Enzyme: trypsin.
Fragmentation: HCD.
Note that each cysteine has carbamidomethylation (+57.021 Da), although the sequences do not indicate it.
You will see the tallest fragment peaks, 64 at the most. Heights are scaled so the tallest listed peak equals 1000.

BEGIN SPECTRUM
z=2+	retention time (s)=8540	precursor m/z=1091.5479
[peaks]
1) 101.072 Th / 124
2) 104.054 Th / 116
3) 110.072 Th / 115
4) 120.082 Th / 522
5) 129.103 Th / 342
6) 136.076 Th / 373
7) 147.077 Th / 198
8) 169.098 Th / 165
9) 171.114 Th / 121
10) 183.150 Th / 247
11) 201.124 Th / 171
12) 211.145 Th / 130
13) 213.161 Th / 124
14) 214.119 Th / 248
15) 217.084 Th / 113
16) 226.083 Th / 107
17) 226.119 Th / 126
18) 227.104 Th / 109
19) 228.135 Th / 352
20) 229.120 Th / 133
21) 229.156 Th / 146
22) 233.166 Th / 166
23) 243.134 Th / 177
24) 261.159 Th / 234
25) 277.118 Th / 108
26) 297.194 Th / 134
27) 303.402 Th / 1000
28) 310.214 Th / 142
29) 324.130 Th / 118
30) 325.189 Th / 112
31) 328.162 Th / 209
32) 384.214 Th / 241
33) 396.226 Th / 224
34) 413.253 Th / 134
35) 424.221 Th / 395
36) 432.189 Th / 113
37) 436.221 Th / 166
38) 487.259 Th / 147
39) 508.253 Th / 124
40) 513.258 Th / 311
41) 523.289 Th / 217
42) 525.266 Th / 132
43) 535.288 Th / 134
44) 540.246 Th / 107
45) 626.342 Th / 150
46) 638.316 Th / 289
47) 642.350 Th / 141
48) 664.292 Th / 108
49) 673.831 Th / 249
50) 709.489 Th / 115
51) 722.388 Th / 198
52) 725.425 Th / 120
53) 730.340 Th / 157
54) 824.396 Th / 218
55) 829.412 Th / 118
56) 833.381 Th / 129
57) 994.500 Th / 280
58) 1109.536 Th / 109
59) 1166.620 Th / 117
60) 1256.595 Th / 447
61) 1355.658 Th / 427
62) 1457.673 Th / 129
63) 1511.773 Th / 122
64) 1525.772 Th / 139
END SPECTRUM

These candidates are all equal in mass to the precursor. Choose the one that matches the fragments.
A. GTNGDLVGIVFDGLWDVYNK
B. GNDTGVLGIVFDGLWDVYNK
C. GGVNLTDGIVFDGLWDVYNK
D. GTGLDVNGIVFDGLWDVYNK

It's C: GGVNLTDGIVFDGLWDVYNK. b and y ion matches: 10 for A, 10 for B, 12 for C and 10 for D.

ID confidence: firm, 99%
Fragment ions:
120.082,imm F
1256.595,y10
1355.658,y11
424.221,y3
136.076,imm Y
129.103,y1-H2O
638.316,y5
994.500,y8
214.119,b3
261.159,y2
824.396,y6
523.289,y4
328.162,b4
1525.772,y13
525.266,b6-NH3
1109.536,y9